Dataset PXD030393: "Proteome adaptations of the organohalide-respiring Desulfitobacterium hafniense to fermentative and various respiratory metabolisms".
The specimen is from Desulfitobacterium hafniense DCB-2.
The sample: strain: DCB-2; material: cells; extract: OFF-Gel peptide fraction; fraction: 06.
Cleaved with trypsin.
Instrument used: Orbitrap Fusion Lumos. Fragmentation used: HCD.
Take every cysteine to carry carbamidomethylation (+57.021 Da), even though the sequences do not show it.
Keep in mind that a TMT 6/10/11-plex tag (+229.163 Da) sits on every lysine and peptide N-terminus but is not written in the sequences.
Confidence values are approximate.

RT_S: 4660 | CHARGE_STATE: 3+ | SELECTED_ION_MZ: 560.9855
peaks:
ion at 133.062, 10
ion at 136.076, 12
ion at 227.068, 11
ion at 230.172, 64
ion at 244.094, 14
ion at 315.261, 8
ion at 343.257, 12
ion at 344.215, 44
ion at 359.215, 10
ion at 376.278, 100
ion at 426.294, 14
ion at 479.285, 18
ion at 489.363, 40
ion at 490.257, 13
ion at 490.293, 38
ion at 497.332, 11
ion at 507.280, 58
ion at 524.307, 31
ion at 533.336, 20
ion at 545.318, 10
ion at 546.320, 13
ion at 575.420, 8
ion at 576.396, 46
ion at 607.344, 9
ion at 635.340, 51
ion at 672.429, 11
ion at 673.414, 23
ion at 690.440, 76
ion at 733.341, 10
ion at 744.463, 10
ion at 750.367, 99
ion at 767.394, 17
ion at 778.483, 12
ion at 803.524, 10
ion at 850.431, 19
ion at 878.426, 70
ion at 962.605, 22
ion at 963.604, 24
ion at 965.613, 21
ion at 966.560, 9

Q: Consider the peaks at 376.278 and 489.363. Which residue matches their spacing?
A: The gap comes to 113.085. The residue that fits is leucine or isoleucine (L/I), residue mass 113.084.

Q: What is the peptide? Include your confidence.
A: NYQDQINSLK (99%)

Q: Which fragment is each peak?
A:
136.076 → immonium Y
230.172 → whole tag
244.094 → int QD
344.215 → b1
376.278 → y1
479.285 → a2
489.363 → y2
490.257 → b2-NH3
507.280 → b2
576.396 → y3
607.344 → a3
635.340 → b3
672.429 → y4-H2O
673.414 → y4-NH3
690.440 → y4
733.341 → b4-NH3
750.367 → b4
803.524 → y5
850.431 → a5
878.426 → b5